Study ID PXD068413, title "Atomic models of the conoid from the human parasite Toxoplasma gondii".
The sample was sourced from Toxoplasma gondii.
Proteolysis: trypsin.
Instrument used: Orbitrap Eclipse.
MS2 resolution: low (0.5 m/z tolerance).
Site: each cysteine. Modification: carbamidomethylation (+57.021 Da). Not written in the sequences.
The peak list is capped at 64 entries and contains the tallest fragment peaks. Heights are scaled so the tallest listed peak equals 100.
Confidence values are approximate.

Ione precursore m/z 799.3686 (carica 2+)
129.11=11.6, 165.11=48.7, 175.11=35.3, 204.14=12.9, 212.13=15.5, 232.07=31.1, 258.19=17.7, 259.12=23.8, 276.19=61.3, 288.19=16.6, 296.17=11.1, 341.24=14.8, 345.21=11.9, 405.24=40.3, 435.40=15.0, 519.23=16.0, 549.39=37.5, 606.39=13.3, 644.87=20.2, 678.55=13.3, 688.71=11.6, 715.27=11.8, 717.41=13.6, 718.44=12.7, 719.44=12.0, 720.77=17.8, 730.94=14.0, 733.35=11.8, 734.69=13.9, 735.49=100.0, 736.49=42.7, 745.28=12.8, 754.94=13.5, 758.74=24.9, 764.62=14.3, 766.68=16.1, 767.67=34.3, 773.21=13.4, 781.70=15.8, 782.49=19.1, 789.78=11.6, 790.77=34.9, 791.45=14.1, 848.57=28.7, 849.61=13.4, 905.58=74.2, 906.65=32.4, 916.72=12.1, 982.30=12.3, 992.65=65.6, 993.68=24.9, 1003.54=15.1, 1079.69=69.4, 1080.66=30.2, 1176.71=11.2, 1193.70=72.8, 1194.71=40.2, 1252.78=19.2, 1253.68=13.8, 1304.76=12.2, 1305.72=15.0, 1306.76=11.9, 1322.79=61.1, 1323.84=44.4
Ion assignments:
| m/z | ion |
|---|---|
| 175.11 | y1 |
| 288.19 | y2 |
| 435.40 | y3 |
| 549.39 | y4 |
| 678.55 | y5 |
| 735.49 | y6 |
| 848.57 | y7 |
| 905.58 | y8 |
| 992.65 | y9 |
| 1079.69 | y10 |
| 1193.70 | y11 |
| 1322.79 | y12 |
| 276.19 | b2 |
| 405.24 | b3 |
| 519.23 | b4 |
| 606.39 | b5 |
| 1176.71 | y11-NH3 |
| 1304.76 | y12-H2O |
| 1305.72 | y12-NH3 |
| 258.19 | b2-H2O |
| 259.12 | b2-NH3 |
| 733.35 | b7-NH3 |
| 790.77 | p-H2O^2 |
| 736.49 | y6 iso1 |
| 849.61 | y7 iso1 |
| 906.65 | y8 iso1 |
| 993.68 | y9 iso1 |
| 1080.66 | y10 iso1 |
| 1194.71 | y11 iso1 |
| 1306.76 | y12-NH3 iso1 |
| 1323.84 | y12 iso1 |
Shortlist:
1) M(+15.99)QENSSGLGENFIR [0.99]
Modifications: oxidation on M1 | Chemical formula: C65H104N20O25S | Monoisotopic mass: 1596.7202 Da | Cleavages seen: 12 of 13 | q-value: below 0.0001 | From protein: Protein-serine/threonine kinase (TGME49_318560, A0A125YPJ8) | Order not fixed by the main ion series: M1-Q2